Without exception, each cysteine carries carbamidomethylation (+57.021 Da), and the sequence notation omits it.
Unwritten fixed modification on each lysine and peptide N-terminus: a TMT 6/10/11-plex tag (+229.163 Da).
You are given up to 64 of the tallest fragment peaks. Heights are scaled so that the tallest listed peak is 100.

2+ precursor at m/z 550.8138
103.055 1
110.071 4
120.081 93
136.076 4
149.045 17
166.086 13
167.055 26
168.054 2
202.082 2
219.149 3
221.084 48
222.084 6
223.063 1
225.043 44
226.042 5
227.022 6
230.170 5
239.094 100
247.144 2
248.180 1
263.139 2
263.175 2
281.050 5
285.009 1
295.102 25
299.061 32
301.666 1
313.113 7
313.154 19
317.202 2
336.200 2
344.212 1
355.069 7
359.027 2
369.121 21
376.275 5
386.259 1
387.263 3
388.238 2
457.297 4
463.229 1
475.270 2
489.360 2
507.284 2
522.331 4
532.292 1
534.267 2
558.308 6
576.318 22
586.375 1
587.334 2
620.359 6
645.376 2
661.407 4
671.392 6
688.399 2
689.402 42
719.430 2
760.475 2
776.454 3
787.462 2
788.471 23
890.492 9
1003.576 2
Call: SASTLVFF
Match confidence: 99%
Molecular formula: C50[13C]4H82N9[15N]O14
Mass error: +1.3 ppm
Intensity explained: 36%
Backbone bonds with an ion: 7 of 7
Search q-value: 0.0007
Species: Oceanidesulfovibrio marinus
Precursor neutral mass: 1099.613 Da
Peptide ends: one end was not made by the enzyme
Peak annotations: 120.081 -> imm F; 689.402 -> b5; 788.471 -> b6; 576.318 -> b4; 313.154 -> y2; 166.086 -> y1; 558.308 -> b4-H2O; 671.392 -> b5-H2O; 230.170 -> tag ion; 661.407 -> a5; 475.270 -> b3; 760.475 -> a6; 317.202 -> b1; 388.238 -> b2

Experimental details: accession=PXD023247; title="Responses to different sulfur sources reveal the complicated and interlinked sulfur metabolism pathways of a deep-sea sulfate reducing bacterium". Sample species: Oceanidesulfovibrio marinus. Experimental condition: run type: fraction series; strain: CS1; material: cells. Enzyme used for proteolysis: trypsin. These are HCD spectra acquired on Q Exactive Plus.